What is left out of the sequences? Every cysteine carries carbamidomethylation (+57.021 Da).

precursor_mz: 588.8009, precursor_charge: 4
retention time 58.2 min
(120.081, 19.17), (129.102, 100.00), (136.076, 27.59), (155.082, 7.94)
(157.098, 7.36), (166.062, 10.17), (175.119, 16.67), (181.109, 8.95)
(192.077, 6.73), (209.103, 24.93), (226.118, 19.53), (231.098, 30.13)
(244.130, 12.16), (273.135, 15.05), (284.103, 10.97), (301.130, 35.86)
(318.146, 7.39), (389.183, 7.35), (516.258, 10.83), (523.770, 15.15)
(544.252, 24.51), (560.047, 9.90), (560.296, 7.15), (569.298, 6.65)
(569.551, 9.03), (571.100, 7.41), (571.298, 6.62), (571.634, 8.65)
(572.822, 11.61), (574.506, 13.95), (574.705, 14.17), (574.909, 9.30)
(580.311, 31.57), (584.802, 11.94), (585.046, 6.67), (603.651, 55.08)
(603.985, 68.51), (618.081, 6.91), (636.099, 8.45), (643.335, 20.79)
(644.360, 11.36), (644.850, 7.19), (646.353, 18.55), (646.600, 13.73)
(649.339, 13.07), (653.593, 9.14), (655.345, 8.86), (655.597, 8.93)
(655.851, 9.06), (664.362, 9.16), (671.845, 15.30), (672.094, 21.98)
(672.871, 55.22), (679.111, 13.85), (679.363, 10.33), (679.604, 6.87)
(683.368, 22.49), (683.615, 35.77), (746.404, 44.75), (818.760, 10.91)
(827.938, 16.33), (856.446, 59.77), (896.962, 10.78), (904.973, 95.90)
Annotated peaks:
y(1) +R: 175.119
y(8)^2: 523.770
y(9)^2 +L: 580.311
y(10)^2 +K: 644.360
y(11)^2 +G: 672.871
y(12)^2 +F: 746.404
y(13)^2 +Y: 827.938
y(14)^2 +G: 856.446
y(14)^3: 571.298
y(15)^2 +P: 904.973
y(15)^3: 603.651
y(16)^3 +H: 649.339
y(18)^4 +KY: 560.047
b(2) +DK: 244.130
b(4) +YH: 544.252
y(11)-NH3^2: 664.362
b(2)-H2O: 226.118
b(3)-H2O: 389.183
a(4): 516.258
int. PG: 155.082
int. YH-CO: 273.135
int. YH: 301.130
int. PGY: 318.146
Imm-F: 120.081
Imm-Y: 136.076
y(18)^4 13C: 560.296
y(14)^3 13C: 571.634
y(15)^3 13C: 603.985
Suggested sequence: DKYHPGYFGKLGMRNYHLR (99%)
Modified residues: none
Formula: C108H158N32O26S
Precursor mass error: -0.0 ppm
Protein: Large ribosomal subunit protein uL15 (LOC113508582, A0A7E5X521)
Position in protein: 46-64
Species: Trichoplusia ni
Measured neutral mass: 2351.174 Da
Termini: one end was not made by the enzyme
Order taken from the database: G12-L18

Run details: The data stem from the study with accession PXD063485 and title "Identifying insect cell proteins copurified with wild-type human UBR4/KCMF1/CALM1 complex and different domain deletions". Species of origin: Trichoplusia ni. The sample: strain: High Five cells; material: purified recombinant human UBR4/KCMF1/CALM1 complex with copurified insect proteins; extract: HisTrap affinity and size-exclusion purification. The proteins underwent Asp-N digestion. Acquisition details: instrument Orbitrap Exploris 480, fragmentation HCD.